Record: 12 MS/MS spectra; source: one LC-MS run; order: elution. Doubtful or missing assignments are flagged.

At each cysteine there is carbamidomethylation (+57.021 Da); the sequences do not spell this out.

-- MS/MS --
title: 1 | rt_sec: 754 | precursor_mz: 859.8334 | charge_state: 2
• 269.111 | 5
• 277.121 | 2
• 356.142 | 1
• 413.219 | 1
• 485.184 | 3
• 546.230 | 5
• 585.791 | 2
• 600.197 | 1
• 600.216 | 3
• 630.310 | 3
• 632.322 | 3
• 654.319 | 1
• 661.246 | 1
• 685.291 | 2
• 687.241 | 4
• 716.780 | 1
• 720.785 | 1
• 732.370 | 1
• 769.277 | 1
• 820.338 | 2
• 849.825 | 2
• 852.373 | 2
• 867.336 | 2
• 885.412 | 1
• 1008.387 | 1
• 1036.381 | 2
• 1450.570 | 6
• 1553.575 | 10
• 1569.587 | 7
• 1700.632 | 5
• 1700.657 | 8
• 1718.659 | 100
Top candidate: MHSEDSPDHHDHQF
Certainty: almost certain
Other contenders: none found
Molecular formula: C71H95N23O26S
Monoisotopic mass: 1717.6539 Da
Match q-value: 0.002
Interpreted peaks: 1718.659 (p), 1553.575 (b13), 1569.587 (y13-H2O), 1450.570 (y12), 546.230 (y4), 269.111 (b2), 687.241 (b6), 600.216 (b5), 485.184 (b4), 820.338 (y6), 277.121 (y2-NH3), 1036.381 (b9), 356.142 (b3), 716.780 (y12-H2O 2+), 1008.387 (a9)

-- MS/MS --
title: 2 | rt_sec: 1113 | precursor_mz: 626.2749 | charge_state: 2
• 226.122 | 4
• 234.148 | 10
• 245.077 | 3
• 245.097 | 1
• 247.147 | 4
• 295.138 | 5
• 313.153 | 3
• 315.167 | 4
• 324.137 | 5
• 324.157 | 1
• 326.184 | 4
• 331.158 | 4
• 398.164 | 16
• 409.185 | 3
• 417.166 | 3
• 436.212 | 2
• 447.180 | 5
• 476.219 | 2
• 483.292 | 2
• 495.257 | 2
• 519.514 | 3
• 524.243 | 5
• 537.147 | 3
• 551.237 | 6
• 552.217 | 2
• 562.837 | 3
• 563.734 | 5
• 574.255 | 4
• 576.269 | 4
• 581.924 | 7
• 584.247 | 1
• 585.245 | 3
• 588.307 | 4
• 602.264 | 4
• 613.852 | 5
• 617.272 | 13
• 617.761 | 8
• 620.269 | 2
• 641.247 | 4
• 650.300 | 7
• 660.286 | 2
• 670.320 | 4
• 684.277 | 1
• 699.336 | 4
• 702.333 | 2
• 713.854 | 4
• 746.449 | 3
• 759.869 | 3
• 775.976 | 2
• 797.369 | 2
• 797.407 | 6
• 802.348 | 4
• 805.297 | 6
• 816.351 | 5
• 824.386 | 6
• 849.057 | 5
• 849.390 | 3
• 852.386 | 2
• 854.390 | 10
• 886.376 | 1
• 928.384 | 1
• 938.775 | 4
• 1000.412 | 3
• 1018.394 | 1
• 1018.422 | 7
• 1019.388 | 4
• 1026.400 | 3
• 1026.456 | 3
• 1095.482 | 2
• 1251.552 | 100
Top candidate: KN(-nh3)GDGFVDSDSK
Certainty: more likely than not
Other contenders: none found
Interpreted peaks: 398.164 (b4), 617.272 (p-H2O 2+), 854.390 (y8), 234.148 (y2), 617.761 (p-NH3 2+), 650.300 (y6), 1018.422 (b10), 551.237 (y5), 816.351 (b8), 602.264 (b6), 331.158 (y3-H2O), 226.122 (b2), 585.245 (b6-NH3), 1026.456 (y10), 417.166 (VDSD internal), 1000.412 (b10-H2O), 436.212 (y4), 476.219 (y9-H2O 2+), 797.369 (y7), 886.376 (b9-NH3), 584.247 (b6-H2O)

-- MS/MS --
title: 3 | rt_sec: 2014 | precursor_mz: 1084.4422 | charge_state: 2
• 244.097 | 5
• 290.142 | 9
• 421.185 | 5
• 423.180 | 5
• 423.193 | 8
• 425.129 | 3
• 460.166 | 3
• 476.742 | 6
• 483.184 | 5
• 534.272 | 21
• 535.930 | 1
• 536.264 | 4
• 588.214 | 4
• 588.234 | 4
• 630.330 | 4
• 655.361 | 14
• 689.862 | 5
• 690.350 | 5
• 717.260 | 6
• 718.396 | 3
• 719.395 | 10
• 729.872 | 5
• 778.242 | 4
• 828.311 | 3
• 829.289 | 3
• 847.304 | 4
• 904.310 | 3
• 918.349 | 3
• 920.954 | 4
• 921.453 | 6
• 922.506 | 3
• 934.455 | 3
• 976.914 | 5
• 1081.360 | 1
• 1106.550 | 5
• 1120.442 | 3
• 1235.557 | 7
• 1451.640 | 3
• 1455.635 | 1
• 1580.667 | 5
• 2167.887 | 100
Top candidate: no reliable match

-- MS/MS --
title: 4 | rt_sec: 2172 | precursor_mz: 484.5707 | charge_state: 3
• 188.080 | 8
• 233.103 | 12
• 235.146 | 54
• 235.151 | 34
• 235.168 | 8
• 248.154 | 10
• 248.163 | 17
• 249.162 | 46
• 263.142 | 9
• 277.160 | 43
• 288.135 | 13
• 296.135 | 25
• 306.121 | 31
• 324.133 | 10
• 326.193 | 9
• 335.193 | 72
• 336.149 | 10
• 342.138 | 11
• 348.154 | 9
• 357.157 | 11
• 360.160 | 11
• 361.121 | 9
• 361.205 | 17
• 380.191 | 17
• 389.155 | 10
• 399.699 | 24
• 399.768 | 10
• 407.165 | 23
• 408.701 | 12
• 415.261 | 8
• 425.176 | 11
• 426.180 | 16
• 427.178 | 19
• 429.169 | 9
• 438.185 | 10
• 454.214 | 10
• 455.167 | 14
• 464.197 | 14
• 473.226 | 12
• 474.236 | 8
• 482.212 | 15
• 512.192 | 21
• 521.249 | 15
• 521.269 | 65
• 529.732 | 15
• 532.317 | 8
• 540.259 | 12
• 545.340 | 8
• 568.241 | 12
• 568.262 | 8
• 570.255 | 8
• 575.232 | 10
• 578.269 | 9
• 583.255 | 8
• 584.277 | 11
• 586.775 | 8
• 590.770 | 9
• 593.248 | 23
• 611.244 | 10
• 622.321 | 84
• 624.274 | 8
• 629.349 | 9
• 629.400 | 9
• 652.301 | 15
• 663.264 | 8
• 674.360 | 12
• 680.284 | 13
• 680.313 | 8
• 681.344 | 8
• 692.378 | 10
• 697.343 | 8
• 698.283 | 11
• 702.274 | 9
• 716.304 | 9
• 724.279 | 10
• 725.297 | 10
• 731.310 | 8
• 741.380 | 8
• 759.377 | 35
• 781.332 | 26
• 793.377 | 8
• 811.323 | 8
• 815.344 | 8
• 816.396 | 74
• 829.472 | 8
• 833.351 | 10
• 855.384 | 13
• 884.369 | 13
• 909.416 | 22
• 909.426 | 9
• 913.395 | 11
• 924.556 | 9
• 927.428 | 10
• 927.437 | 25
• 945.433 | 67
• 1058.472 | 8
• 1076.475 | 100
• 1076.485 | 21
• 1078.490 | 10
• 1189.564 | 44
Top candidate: IYNIEGSTEAHSK at M+3
Certainty: less likely
Other contenders: IYN(deam)IEGSTEAHSK at M+2 - less likely
Interpreted peaks under the best match: 816.396 (y8), 945.433 (y9), 249.162 (a2), 277.160 (b2), 759.377 (y7), 399.699 (y8-H2O 2+), 380.191 (y7 2+), 521.249 (y10-NH3 2+), 473.226 (y9 2+), 408.701 (y8 2+), 927.428 (y9-H2O), 578.269 (y11-NH3 2+), 586.775 (y11 2+)

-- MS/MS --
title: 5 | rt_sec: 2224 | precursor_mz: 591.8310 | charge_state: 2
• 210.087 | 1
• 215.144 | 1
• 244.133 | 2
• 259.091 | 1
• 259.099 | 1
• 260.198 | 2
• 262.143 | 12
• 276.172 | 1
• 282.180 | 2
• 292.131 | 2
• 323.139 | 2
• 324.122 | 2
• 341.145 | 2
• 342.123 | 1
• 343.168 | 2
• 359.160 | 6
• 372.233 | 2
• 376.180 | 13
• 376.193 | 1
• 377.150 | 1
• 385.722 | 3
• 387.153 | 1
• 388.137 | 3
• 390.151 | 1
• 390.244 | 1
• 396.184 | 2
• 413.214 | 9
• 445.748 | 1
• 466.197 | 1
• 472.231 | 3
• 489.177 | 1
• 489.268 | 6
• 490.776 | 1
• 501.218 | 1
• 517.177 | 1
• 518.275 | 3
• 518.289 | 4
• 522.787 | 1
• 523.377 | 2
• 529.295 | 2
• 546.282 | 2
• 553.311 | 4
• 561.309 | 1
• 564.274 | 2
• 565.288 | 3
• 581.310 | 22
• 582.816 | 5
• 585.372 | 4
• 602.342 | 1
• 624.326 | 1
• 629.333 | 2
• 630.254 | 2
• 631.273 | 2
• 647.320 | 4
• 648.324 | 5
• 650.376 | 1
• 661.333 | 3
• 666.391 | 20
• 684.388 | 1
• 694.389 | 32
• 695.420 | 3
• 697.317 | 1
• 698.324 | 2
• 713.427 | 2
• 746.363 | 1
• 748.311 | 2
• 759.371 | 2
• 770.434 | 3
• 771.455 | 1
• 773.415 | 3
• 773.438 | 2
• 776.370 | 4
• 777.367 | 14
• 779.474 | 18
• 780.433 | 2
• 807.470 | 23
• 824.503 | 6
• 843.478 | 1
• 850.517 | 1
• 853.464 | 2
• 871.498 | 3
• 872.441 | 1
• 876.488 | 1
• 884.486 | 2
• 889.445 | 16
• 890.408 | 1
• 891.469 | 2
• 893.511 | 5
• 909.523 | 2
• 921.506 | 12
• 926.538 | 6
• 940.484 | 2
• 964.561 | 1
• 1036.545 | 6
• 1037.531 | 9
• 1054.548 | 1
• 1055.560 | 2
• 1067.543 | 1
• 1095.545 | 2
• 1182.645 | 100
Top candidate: (fo)-LDRPALINDK
Certainty: highly likely
Other contenders: none found
Molecular formula: C51H87N15O17
Monoisotopic mass: 1181.6404 Da
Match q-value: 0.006
Interpreted peaks: 1182.645 (p), 694.389 (b6), 807.470 (b7), 581.310 (b5), 666.391 (a6), 779.474 (a7), 376.180 (y3), 921.506 (b8), 262.143 (y2), 413.214 (b3), 359.160 (y3-NH3), 489.268 (y4), 926.538 (y8), 1036.545 (b9), 582.816 (p-H2O 2+), 553.311 (a5), 770.434 (y7), 472.231 (y4-NH3), 385.722 (y7 2+), 396.184 (b3-NH3), 909.523 (y8-NH3), 282.180 (PAL internal), 244.133 (y2-H2O), 564.274 (b5-NH3), 602.342 (y5)

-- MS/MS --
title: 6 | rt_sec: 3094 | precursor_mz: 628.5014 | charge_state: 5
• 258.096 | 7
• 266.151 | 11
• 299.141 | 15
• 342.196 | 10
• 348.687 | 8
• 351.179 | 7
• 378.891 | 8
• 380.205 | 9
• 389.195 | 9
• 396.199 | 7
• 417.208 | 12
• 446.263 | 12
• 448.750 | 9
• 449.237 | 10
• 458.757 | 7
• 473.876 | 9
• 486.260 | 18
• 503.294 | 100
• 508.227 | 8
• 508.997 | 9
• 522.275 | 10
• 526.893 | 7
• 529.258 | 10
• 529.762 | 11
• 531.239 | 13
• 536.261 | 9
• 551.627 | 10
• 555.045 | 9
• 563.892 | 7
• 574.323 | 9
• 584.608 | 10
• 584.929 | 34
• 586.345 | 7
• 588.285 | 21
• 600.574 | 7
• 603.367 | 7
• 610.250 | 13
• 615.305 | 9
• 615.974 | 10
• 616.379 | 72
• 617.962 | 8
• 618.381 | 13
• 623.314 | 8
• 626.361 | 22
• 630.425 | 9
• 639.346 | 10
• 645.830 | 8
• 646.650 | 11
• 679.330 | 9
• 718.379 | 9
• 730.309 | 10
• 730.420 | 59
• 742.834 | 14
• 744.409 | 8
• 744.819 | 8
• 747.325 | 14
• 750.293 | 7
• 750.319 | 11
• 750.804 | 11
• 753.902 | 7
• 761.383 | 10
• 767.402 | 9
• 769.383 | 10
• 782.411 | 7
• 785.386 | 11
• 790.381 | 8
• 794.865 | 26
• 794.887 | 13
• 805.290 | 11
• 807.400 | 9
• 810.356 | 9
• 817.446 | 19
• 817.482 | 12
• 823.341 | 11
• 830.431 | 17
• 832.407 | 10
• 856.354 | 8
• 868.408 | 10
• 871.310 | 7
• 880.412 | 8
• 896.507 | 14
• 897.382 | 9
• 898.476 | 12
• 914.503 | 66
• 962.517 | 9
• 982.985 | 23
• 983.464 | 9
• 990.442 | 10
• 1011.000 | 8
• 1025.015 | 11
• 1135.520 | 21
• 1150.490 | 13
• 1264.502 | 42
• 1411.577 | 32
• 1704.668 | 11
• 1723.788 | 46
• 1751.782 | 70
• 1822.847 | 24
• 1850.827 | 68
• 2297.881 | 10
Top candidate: no peptide assigned

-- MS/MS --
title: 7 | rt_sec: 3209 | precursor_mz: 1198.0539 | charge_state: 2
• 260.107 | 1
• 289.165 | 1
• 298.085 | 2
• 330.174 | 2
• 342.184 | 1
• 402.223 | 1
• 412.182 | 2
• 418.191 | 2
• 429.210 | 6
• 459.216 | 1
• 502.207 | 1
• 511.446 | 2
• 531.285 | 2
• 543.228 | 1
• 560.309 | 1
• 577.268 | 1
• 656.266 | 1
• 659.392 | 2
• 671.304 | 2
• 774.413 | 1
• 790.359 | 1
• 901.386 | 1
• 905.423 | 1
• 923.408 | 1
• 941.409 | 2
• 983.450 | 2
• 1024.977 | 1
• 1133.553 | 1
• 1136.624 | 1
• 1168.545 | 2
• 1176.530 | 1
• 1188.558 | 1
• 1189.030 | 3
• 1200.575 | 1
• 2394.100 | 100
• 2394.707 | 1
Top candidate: AGSNVMQTFTFYASDDKLENR at M+1
Certainty: highly likely
Other contenders: none found
Molecular formula: C103H156N28O36S
Monoisotopic mass: 2393.0958 Da
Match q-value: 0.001
Interpreted peaks: 2394.100 (p), 429.210 (b5), 1189.030 (p-NH3 2+), 531.285 (y4), 659.392 (y5), 412.182 (b5-NH3), 983.450 (y16 2+), 289.165 (y2), 543.228 (b6-NH3), 923.408 (b17-H2O 2+), 1188.558 (p-H2O 2+), 774.413 (y6)

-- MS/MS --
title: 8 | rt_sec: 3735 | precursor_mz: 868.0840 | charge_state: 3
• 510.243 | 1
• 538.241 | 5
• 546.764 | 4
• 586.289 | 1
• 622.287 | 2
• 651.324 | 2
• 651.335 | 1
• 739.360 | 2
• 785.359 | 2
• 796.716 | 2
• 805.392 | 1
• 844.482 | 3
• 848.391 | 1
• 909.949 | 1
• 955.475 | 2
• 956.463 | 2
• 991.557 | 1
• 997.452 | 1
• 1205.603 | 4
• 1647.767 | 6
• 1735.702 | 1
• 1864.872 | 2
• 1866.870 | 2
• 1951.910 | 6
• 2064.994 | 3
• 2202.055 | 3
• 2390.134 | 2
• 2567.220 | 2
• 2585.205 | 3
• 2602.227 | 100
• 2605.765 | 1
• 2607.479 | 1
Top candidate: (fo)-VSWHLSGLGSETDIHGLYFEGNR
Certainty: less likely
Other contenders: none found
Interpreted peaks: 2602.227 (p), 1647.767 (b15), 1951.910 (y18), 538.241 (b4), 546.764 (y9 2+), 1205.603 (y10), 2202.055 (y20), 2064.994 (y19), 651.324 (b5), 622.287 (y5), 1864.872 (y17), 785.359 (y6), 796.716 (y21 3+), 510.243 (a4)

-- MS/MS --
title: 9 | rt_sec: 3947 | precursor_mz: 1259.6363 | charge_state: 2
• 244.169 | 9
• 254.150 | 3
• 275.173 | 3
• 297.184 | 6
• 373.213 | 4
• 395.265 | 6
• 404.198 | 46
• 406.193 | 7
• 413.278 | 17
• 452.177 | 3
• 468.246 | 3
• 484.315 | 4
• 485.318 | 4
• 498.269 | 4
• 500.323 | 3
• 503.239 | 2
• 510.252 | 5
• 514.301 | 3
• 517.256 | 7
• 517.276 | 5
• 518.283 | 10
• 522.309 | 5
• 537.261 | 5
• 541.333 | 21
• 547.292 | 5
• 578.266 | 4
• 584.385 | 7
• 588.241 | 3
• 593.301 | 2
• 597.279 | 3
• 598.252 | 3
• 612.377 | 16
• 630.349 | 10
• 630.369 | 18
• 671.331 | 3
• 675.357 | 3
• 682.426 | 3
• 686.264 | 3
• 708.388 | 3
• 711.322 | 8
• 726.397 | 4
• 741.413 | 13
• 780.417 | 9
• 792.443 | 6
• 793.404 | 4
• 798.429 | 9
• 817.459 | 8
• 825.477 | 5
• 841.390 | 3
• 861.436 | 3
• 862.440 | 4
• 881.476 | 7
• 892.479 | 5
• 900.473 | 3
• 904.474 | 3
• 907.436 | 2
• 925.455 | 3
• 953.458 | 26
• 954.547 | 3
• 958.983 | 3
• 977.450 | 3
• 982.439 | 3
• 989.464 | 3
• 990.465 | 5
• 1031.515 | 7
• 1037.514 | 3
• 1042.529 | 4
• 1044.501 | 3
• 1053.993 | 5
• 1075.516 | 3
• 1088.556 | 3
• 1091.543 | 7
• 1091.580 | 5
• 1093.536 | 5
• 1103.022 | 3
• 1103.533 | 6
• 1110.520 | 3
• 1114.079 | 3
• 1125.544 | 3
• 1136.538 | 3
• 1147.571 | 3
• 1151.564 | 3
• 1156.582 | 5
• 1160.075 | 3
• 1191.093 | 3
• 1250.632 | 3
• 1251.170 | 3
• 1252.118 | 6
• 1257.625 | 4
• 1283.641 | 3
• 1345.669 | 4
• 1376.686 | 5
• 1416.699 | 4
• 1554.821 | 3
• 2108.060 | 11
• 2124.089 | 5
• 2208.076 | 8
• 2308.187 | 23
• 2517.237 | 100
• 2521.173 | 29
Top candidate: SLLVQAEGTE(me)KTETNSWLLCPK
Certainty: less likely
Other contenders: SLLVQAEGTEKTE(me)TNSWLLCPK - less likely
Interpreted peaks under the best match: 404.198 (y3), 541.333 (b5), 630.369 (y5), 413.278 (b4), 612.377 (b6), 741.413 (b7), 798.429 (b8), 244.169 (y2), 780.417 (b8-H2O), 881.476 (b9-H2O), 395.265 (b4-H2O), 517.276 (y4), 1042.529 (b10), 1250.632 (p-H2O 2+), 989.464 (y17 2+), 1044.501 (y18-H2O 2+)

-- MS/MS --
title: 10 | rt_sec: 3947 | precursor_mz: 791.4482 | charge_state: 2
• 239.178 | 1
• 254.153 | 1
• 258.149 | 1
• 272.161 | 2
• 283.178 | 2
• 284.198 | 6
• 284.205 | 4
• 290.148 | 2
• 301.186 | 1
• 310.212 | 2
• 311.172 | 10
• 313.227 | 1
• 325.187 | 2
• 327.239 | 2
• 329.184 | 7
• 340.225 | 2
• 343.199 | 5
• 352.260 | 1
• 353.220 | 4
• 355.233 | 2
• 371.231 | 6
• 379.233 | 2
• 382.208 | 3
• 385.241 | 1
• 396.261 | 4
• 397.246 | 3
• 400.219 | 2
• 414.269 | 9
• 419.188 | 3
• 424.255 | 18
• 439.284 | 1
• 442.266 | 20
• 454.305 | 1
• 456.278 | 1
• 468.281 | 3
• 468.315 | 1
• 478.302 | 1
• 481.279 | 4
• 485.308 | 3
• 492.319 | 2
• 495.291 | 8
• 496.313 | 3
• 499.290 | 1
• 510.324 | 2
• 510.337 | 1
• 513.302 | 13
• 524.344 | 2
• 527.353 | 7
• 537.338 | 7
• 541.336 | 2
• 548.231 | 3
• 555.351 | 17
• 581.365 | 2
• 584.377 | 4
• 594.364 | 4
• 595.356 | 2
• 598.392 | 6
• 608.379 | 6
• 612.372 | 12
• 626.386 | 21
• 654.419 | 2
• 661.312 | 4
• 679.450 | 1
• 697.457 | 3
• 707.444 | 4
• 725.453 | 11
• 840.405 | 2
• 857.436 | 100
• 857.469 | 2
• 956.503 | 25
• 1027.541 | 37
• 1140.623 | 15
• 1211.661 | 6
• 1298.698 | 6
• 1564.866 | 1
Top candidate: GLISALAAPVLE(me)E(me)DR
Certainty: less likely
Other contenders: GLISALAAPVLE(me)ED(me)R - less likely; GLISALAAPVLEE(me)D(me)R - less likely
Interpreted peaks under the best match: 1027.541 (y9), 956.503 (y8), 626.386 (b7), 442.266 (b5), 424.255 (b5-H2O), 555.351 (b6), 1140.623 (y10), 414.269 (a5), 527.353 (a6), 537.338 (b6-H2O), 598.392 (a7), 1298.698 (y12), 608.379 (b7-H2O), 1211.661 (y11), 371.231 (b4), 284.198 (b3), 343.199 (SALA internal), 353.220 (b4-H2O), 310.212 (PVL internal), 290.148 (y2), 272.161 (ISA internal), 385.241 (LISA internal)

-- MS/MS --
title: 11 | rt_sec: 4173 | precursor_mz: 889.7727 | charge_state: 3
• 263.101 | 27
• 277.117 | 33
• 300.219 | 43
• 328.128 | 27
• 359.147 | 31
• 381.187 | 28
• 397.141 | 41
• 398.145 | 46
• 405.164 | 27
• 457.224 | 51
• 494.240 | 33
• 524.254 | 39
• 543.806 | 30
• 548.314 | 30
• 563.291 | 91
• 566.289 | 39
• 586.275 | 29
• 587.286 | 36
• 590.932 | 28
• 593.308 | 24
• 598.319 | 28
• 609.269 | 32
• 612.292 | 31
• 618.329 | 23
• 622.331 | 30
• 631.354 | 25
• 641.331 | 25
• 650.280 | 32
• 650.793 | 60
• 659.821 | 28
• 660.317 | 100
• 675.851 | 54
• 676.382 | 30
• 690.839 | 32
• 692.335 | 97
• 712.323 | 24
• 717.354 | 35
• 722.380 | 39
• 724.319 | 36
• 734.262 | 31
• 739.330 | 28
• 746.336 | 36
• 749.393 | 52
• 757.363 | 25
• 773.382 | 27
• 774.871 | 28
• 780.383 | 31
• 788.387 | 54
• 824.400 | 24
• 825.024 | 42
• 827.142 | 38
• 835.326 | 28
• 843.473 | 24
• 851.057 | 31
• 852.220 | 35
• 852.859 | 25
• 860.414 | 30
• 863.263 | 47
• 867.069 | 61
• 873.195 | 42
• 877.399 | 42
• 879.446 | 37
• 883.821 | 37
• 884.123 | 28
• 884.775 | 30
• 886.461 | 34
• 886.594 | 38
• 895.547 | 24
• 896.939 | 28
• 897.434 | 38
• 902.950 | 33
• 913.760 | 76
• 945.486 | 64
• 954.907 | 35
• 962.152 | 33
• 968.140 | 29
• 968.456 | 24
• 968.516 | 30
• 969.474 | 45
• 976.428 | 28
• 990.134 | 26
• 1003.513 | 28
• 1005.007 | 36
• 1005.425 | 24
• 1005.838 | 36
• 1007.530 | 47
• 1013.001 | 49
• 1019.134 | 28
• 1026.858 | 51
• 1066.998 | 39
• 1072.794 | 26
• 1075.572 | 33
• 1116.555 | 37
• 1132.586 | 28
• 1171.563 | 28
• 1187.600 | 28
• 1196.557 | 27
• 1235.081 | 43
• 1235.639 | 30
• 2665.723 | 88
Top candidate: AALPSHVVTMLDNFPTNLHPMSQF
Certainty: highly likely
Other contenders: none found
Molecular formula: C120H183N31O34S2
Monoisotopic mass: 2666.2985 Da
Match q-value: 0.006
Interpreted peaks: 1007.530 (b10), 746.336 (y6), 277.117 (y2-NH3), 609.269 (y5), 1235.639 (b12), 676.382 (b7), 586.275 (y10 2+), 1171.563 (y10), 1187.600 (b22 2+), 659.821 (y11 2+), 618.329 (b12 2+)

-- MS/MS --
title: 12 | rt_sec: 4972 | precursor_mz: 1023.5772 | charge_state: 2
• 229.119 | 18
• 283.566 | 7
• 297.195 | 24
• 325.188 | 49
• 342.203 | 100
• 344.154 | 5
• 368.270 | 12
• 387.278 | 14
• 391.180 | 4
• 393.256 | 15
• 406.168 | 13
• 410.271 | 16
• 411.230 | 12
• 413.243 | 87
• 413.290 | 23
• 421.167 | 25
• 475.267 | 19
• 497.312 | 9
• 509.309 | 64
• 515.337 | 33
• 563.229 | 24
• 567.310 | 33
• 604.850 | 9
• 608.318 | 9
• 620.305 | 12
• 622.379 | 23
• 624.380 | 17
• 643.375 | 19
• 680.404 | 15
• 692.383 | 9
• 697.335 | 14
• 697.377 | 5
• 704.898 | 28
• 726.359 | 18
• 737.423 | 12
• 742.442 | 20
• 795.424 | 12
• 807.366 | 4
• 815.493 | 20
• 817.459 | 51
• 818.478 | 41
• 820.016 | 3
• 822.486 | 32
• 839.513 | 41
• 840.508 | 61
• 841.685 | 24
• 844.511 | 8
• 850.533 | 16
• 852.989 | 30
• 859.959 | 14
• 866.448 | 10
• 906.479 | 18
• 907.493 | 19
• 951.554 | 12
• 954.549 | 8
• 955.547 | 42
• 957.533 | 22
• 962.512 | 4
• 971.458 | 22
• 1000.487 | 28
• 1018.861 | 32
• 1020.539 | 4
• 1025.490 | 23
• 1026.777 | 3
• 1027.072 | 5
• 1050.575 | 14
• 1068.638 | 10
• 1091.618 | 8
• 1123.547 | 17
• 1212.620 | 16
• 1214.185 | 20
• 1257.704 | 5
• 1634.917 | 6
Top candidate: (fo)-SLLAPLNLEIDPNIQIVR
Certainty: about even
Other contenders: none found
Interpreted peaks: 342.203 (b3), 413.243 (b4), 817.459 (y14 2+), 325.188 (PLN internal), 839.513 (y7), 515.337 (y4), 822.486 (y7-NH3), 852.989 (y15 2+), 229.119 (b2), 680.404 (PLNLEI internal), 387.278 (y3), 737.423 (b7), 954.549 (y8), 962.512 (b9-NH3)

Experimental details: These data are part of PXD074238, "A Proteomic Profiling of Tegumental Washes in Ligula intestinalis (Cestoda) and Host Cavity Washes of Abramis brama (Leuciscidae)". The proteins had been digested by trypsin. Data were collected on timsTOF Pro.